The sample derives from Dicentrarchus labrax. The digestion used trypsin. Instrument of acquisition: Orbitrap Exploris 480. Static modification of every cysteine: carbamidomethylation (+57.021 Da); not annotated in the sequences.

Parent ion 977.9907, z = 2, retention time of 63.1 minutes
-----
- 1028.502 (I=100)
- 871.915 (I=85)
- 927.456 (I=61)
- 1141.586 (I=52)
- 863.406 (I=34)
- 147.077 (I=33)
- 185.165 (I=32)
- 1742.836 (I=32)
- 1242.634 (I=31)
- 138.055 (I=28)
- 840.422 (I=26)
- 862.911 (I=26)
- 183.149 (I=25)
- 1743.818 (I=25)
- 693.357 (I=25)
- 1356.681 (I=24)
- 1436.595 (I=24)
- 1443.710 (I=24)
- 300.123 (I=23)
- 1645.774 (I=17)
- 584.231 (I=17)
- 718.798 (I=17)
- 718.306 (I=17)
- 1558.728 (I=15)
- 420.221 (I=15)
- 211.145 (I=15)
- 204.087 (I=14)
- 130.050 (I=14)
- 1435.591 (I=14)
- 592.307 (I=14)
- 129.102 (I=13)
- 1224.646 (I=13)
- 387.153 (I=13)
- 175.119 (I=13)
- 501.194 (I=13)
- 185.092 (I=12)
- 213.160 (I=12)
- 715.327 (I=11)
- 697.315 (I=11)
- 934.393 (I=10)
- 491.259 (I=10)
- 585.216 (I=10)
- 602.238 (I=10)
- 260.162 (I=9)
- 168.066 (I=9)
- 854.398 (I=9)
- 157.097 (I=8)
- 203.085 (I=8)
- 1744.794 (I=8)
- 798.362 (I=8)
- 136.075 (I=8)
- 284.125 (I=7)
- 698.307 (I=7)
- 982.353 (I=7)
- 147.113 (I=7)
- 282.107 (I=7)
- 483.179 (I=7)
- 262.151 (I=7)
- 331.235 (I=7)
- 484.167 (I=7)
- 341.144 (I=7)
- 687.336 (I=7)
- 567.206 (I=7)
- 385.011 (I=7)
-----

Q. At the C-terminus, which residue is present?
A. Arginine, i.e. R.

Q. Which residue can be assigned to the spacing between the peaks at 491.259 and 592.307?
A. Observed difference: 101.048. Matching residue: threonine (T). Residue mass: 101.048.

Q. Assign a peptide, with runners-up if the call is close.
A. VLPSDSNTLTSFTTASASR (near certain, 99%)

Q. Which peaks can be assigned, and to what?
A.
mz,ion
157.097,internal-PS-28
175.119,y1
183.149,internal-LP-28
185.092,internal-PS
185.165,a2
211.145,internal-LP
213.160,b2
262.151,y2
387.153,internal-PSDS
420.221,y4
491.259,y5
501.194,internal-PSDSN
592.307,y6
602.238,internal-PSDSNT
693.357,y7
840.422,y8
862.911,y17-18(2+)
863.406,y17-17(2+)
871.915,y17(2+)
927.456,y9
1028.502,y10
1141.586,y11
1242.634,y12
1356.681,y13
1443.710,y14
1558.728,y15
1645.774,y16
1742.836,y17